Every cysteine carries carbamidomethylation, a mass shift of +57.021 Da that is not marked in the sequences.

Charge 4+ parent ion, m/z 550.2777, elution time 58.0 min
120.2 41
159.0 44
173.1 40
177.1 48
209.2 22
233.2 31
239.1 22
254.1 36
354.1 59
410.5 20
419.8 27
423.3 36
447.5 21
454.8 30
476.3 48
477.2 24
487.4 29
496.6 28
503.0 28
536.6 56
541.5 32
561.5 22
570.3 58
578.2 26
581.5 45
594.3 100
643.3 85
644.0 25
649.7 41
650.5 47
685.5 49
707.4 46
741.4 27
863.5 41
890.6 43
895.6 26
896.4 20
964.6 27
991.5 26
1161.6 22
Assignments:
423.3  y3
570.3  y4
707.4  y5
863.5  y7
991.5  y8
1161.6  y10
581.5  y10++
649.7  y11++
685.5  y12++
503.0  y13+++
536.6  y14+++
890.6  y16++
594.3  y16+++
643.3  y17+++
159.0  b2
476.3  b5
120.2  imm F
Rank 1: ASLFGDTHAHGIQGVHFFTR
Match probability: 99%
Modified residues: none; Elemental formula: C100H144N30O27; Intensity explained: 54%; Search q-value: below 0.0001; Protein match: methylmalonate-semialdehyde dehydrogenase (CoA acylating) (MSMEI_2387, I7FBH2); Residues whose order the peaks leave open: A1-S2, G11-I12, G14-V15, F18-R20

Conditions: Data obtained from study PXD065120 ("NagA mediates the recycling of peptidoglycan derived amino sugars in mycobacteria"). Material from Mycolicibacterium smegmatis was analysed. Experimental condition: material: whole cells; medium: Middlebrook 7H9; time: mid-exponential phase (OD600 0.8); genotype: nagA deletion mutant. Protein cleavage by trypsin. Acquired on Orbitrap Fusion. The fragment scans are low resolution (about ±0.5 m/z).